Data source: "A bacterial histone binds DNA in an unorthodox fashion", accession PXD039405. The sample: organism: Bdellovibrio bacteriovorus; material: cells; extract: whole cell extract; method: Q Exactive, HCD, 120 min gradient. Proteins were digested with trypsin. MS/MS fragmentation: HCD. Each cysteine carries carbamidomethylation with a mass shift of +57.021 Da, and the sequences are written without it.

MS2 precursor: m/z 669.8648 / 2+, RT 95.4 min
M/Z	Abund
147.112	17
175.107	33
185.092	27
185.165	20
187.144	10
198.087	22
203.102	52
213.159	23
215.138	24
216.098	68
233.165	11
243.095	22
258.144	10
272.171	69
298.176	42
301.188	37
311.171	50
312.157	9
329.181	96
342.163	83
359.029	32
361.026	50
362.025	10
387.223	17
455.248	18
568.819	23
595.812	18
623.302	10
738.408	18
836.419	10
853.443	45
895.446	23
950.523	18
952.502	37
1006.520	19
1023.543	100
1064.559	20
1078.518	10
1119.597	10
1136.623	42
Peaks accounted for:
147.112	y1 +K
853.443	y7
952.502	y8 +V
1023.543	y9 +A
1136.623	y10 +I
568.819	y10(2+)
203.102	b2 +TT
387.223	b4 +IA
623.302	b6 +VD[+21.9819]
950.523	b9 +TII
1064.559	b10 +N
258.144	y2-NH3
836.419	y7-NH3
1006.520	y9-NH3
1119.597	y10-NH3
185.092	b2-H2O
298.176	b3-H2O
175.107	a2
187.144	int TI-CO
215.138	int TI
Peptide call: TTIAVDTIINQK with a sodium ion in place of a proton (+21.982 Da) (unlocalised)
Confidence: 0.90
Observed mass: 1337.715 Da